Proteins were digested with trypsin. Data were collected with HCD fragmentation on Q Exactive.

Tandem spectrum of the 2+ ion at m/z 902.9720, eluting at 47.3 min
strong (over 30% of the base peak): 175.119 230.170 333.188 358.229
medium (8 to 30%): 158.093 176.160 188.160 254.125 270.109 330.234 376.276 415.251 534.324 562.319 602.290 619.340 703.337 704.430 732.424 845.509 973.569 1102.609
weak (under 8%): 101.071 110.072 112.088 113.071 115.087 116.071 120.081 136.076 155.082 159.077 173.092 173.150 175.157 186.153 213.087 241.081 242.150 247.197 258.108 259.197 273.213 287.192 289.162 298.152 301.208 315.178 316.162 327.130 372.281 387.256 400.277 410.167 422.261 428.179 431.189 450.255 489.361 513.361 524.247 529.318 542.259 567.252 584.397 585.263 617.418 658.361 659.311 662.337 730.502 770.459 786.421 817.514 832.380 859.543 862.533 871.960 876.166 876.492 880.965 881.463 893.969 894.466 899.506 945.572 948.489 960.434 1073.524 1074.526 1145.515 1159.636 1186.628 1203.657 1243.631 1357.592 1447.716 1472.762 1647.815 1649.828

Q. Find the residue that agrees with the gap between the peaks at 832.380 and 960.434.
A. The separation is 128.054, consistent with glutamine (Q) at residue mass 128.059.

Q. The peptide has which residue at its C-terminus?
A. Arginine, R.

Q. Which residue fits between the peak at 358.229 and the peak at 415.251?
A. The distance between the peaks is 57.022, which fits the residue mass of glycine (G), 57.021.

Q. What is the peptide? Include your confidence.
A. [TMT6plex]-QGFGLLQETPGDGTR, probability 99%

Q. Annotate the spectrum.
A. 175.12 is y1, 333.19 is y3, 602.29 is y6, 703.34 is y7, 832.38 is y8, 960.43 is y9, 1073.52 is y10, 1243.63 is y12, 1447.72 is y14, 358.23 is b1, 415.25 is b2, 562.32 is b3, 619.34 is b4, 732.42 is b5, 845.51 is b6, 973.57 is b7, 1102.61 is b8, 1203.66 is b9, 1472.76 is b12, 158.09 is y1-NH3, 315.18 is y3-H2O, 316.16 is y3-NH3, 431.19 is y4-NH3, 585.26 is y6-NH3, 330.23 is a1, 387.26 is a2, 534.32 is a3, 704.43 is a5, 817.51 is a6, 945.57 is a7, 893.97 is precursor-H2O++, 894.47 is precursor-NH3++, 155.08 is internal PG, 159.08 is internal GT, 242.15 is internal LQ, 258.11 is internal QE, 270.11 is internal PGD, 327.13 is internal PGDG, 428.18 is internal PGDGT, 101.07 is imm. Q, 112.09 is imm. R-NH3, 120.08 is imm. F, 230.17 is tag ion

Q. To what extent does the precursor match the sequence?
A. Against the calculated m/z of 902.9732, the error is -1.3 ppm.